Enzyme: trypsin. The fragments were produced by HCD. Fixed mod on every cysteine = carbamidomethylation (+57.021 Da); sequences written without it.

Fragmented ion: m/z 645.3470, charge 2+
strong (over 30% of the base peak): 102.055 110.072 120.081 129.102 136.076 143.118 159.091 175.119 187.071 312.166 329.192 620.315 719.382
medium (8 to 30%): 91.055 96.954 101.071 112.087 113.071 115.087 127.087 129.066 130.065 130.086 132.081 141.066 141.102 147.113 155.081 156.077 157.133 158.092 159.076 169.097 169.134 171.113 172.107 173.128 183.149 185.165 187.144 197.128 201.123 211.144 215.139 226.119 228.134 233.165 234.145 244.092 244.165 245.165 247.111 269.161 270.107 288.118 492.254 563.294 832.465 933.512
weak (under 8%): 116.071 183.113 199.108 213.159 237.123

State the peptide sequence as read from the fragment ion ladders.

Since the precursor at m/z 645.3470 has charge 2+, its neutral mass is 1288.679 Da.

y series, C-terminal end first, starting from the mass of water plus a proton (19.018):
y1 175.119: +156.101 = R
y3 329.192: +154.073 = maybe G + P; order not shown
y4 492.254: +163.062 = Y
y5 563.294: +71.040 = A
y6 620.315: +57.021 = G
y7 719.382: +99.067 = V
y8 832.465: +113.083 = L/I
y9 933.512: +101.047 = T
Last y -> MH+ (whole peptide): 356.17 = a gap, left open

b series read N-terminus first; origin at a proton (1.007):
b2 171.113: +170.106 = maybe A + V, or G + L/I; order not shown
b3 228.134: +57.021 = G

Across the two ladders, b 228.134 to the complement of y 933.512: 129.05 = E

So far the sequence reads [gap 170.106]GETLVGAY[gap 154.073]R, with masses in place of the unread parts. Each L may be isoleucine.

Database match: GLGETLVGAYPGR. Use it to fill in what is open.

Gap 170.106 -> GL (170.106)
Gap 154.073 -> PG (154.074)
The peptide's calculated mass is 1288.678 Da.

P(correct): 0.99
Peak labels: E immonium (102.055) | R-NH3 immonium (112.087) | Y immonium (136.076) | a2 (143.118) | y1-NH3 (158.092) | b2 (171.113) | y1 (175.119) | b3 (228.134) | int GET-H2O (270.107) | int GET (288.118) | y3-NH3 (312.166) | y3 (329.192) | y4 (492.254) | y5 (563.294) | y6 (620.315) | y7 (719.382) | y8 (832.465) | y9 (933.512)